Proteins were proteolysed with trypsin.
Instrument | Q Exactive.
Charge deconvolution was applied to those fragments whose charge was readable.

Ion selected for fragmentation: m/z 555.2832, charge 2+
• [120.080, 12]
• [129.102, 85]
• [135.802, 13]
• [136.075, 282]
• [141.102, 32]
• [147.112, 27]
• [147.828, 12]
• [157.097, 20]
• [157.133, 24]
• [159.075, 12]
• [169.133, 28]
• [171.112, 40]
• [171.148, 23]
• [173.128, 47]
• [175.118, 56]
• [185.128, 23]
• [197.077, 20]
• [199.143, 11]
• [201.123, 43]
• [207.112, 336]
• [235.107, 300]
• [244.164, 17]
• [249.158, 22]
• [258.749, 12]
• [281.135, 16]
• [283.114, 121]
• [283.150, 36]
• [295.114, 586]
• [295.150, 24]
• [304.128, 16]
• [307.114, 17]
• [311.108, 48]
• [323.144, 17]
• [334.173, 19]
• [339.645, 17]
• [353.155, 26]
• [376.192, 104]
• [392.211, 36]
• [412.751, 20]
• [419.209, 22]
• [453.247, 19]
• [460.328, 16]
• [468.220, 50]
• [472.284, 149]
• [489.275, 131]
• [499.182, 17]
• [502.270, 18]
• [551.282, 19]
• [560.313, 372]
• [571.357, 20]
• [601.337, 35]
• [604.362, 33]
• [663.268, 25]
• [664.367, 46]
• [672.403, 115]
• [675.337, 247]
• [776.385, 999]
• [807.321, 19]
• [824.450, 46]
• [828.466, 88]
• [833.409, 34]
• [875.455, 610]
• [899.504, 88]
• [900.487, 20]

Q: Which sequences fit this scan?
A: AYVTDALSGGR
P(correct): 99%
Could also be: none in contention

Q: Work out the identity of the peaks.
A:
- imm(Y), 136.075
- int(AL-CO), 157.133
- int(VT-CO), 173.128
- y1, 175.118
- int(AL), 185.128
- int(VT), 201.123
- a2, 207.112
- b2, 235.107
- b3, 334.173
- y4, 376.192
- y5, 489.275
- y6, 560.313
- y7, 675.337
- y8, 776.385
- y9, 875.455

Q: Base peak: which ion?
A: Ion y8 is the peak at m/z 776.385: the last 8 residues (TDALSGGR), charge 1+.